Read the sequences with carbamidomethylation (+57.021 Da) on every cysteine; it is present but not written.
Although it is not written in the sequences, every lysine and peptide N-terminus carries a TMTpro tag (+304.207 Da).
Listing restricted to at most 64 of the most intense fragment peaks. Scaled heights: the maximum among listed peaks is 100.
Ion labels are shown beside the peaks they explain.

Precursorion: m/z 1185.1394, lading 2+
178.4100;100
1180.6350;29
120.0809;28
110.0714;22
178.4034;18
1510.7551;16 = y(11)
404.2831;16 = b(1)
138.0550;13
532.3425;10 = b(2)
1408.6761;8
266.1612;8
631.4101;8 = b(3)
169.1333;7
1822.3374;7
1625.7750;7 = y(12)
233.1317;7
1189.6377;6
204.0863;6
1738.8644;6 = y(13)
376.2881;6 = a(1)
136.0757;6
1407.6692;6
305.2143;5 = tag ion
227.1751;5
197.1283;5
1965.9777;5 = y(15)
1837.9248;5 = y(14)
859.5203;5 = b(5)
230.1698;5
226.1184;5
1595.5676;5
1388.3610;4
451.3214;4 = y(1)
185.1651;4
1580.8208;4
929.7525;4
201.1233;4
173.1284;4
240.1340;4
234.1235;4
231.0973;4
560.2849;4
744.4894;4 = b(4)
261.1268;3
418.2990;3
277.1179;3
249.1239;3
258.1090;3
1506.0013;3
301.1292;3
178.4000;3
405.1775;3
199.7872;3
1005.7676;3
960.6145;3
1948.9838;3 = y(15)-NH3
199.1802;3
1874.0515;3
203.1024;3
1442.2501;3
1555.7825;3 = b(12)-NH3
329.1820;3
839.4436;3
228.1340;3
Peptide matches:
* VQVLDNQNVSNGCVSK: probable, 90%
Molecular formula: C87[13C]14H171N25[15N]4O33S
Precursor error: -1.0 ppm
Intensity explained: 21%
Bond coverage: 6 of 15
From protein: Isoform 5a of Paired box protein Pax-6 (PAX6, P26367-2)
Location: 54-69
Taxon: Homo sapiens
Observed mass: 2368.264 Da

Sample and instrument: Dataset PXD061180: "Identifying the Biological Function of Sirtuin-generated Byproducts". Taxon: Homo sapiens. Protease: trypsin. Instrument and fragmentation method: Orbitrap Fusion Lumos, HCD.